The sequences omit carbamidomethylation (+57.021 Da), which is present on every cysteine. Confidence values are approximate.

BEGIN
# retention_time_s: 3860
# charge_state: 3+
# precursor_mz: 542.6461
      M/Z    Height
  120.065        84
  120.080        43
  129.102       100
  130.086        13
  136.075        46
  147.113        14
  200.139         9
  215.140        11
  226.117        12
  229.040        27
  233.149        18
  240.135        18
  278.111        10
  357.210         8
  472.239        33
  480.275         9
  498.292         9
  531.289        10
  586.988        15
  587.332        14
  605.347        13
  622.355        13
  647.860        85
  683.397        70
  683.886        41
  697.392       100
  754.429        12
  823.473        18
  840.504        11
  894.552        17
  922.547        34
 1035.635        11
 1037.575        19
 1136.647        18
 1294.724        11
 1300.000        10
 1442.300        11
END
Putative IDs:
1) KEVDPQGLRTIGVIT	probable, 90%
Mods: none
Theoretical neutral mass: 1624.9148 Da
Share of listed intensity explained: 37%
Bonds covered: 5 of 14
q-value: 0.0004
Neutral mass: 1624.916 Da
Order taken from the database: K1-V3, P5-G12
Ion assignments:
- 120.07: y1
- 233.15: y2
- 357.21: b3
- 472.24: b4
- 1294.72: b12
- 647.86: b12^2
- 697.39: b13^2
- 215.14: y2-18
- 240.14: b2-18

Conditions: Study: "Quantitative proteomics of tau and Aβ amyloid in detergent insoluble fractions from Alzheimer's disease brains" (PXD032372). The sample was obtained from Homo sapiens. Sample details: material: frontal cortex; clinical group: Alzheimer's disease. The digesting enzyme was Lys-N. Run on Orbitrap Eclipse, fragmented with HCD.